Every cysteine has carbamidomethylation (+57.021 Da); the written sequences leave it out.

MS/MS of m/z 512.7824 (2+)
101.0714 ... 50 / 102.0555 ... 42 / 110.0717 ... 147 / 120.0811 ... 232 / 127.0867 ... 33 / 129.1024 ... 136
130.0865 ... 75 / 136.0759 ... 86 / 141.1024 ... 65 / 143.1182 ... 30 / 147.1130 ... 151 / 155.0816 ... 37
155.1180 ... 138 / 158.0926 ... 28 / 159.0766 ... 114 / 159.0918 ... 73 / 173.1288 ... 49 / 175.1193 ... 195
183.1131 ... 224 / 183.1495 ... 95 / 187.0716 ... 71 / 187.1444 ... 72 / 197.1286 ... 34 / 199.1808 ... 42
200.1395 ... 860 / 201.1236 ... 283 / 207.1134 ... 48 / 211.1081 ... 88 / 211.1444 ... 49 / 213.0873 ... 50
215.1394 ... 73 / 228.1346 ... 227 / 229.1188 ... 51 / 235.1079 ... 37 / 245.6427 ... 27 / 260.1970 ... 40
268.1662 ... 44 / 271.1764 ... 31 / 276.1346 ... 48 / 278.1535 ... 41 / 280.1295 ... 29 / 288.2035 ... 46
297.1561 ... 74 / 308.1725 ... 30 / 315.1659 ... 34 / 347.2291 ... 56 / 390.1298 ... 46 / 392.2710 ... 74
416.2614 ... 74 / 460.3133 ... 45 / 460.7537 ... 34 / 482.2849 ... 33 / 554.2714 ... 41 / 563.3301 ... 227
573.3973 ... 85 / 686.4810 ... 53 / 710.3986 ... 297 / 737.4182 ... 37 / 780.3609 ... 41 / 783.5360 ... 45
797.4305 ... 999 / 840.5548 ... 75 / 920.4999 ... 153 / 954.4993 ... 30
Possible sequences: {"NLSFFQLR": "99%"}
Mass error: +0.1 ppm
Cleavages seen: 6 of 7
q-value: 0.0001
Protein: Inhibitor of nuclear factor kappa-B kinase subunit beta (Ikbkb, O88351)
Location: 420-427
Residues the ladder does not order: N1-L2
Fragment assignments:
101.07,immonium Q
120.08,immonium F
158.09,y1-NH3
173.13,LS-CO internal
175.12,y1
183.11,LS-H2O internal
200.14,a2
201.12,LS internal
207.11,SF-CO internal
211.11,b2-NH3
228.13,b2
235.11,SF internal
271.18,y2-NH3
276.13,FQ internal
288.20,y2
297.16,b3-H2O
315.17,b3
416.26,y3
563.33,y4
710.40,y5
797.43,y6

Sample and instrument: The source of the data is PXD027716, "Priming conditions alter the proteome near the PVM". The analysed material came from Mus musculus. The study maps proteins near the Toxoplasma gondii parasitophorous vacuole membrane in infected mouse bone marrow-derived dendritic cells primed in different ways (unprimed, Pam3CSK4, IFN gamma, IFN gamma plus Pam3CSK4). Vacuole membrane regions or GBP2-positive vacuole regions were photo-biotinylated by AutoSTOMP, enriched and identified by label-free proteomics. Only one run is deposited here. Conditions of this sample: strain: T. gondii ME49 expressing GFP and luciferase; material: bone marrow-derived dendritic cells; treatment: Toxoplasma gondii infection; time: 2 h post-infection. The protein sample was treated with trypsin for digestion. Data were collected with HCD fragmentation on Q Exactive HF.